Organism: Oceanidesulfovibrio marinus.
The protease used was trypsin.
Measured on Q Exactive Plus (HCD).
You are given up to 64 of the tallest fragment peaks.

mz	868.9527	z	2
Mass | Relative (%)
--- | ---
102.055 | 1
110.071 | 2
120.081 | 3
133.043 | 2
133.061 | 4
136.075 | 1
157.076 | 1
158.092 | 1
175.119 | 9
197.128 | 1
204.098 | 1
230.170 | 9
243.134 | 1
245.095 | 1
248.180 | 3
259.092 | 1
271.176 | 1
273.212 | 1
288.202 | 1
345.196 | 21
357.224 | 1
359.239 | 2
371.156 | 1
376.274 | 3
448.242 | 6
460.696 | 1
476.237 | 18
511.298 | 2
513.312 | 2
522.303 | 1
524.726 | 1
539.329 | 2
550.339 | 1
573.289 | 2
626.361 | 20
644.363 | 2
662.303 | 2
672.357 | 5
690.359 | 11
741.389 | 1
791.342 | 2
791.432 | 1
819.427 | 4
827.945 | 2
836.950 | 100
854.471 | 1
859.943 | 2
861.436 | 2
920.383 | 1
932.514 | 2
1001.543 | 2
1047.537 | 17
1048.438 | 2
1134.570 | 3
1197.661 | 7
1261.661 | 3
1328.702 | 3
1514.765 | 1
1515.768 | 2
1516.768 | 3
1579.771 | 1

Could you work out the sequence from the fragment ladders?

The 2+ precursor ion, m/z 868.9527, has neutral mass 1735.891 Da.

y series (read from the C-terminus; start 19.018, water plus a proton):
y1 175.119: +156.101 = R
y2 288.202: +113.083 = L/I
y3 359.239: +71.037 = A
y(n) 690.359: +331.120 = an unassigned stretch
y(n) 1261.661: +571.302 = an unassigned stretch
Remaining mass between the last y ion and MH+: 475.24 = tentatively D + M, after taking off the terminal +229.16, order unknown

Take a proton (1.007) as the start and read the b series from the N-terminus:
b1 345.196: +344.189 = D with the terminal +229.16
b2 476.237: +131.041 = M
b3 573.289: +97.052 = P
b4 672.357: +99.068 = V
b5 819.427: +147.070 = F
b6 932.514: +113.087 = L/I
b7 1047.537: +115.023 = D
b8 1134.570: +87.033 = S

Across the two ladders, b 1134.570 to the complement of y 359.239: 244.10 = tentatively M(+15.99) + P, order unknown

Result: (tmt)-DMPVFLDS<244.10>ALR, incomplete where a mass is shown. L stands for leucine or isoleucine, which have the same mass.

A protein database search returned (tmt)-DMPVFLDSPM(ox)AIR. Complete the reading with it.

244.10: PM(ox), 244.088 by calculation
The peptide's calculated mass is 1735.884 Da.

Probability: 99%
Identified fragments:
precursor-CH4SO^2	836.950
b1	345.196
y6-CH4SO	626.361
b2	476.237
b7	1047.537
y6	690.359
y1	175.119
intact tag	230.170
y11-CH4SO	1197.661
a2	448.242
b4	672.357
b5	819.427
immonium F	120.081
b8	1134.570
y12-CH4SO	1328.702
y11	1261.661
y9-CH4SO	1001.543
y3	359.239
a4	644.363
b6	932.514
precursor-H2O^2	859.943
b3	573.289
y5-CH4SO	539.329
a5	791.432
y7-CH4SO	741.389
y2	288.202
y2-NH3	271.176
y8-CH4SO	854.471
y1-NH3	158.092